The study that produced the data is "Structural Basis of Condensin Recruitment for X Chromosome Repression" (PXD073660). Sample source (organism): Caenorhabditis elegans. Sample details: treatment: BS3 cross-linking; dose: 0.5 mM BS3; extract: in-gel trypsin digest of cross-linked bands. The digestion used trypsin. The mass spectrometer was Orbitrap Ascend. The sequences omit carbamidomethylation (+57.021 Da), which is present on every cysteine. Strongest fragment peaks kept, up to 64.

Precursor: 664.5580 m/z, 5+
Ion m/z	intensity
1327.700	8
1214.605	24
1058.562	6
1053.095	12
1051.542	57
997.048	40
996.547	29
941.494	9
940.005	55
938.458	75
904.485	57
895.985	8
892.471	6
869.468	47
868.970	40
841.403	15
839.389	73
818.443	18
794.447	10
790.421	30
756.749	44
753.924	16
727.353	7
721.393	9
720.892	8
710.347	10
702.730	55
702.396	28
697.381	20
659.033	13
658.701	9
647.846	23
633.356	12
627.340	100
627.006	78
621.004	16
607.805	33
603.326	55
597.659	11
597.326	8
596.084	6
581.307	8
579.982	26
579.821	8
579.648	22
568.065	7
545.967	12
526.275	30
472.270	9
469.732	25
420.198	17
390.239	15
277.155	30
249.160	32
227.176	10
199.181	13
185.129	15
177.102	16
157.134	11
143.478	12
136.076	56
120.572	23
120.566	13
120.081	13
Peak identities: none made
Top candidate: no reliable match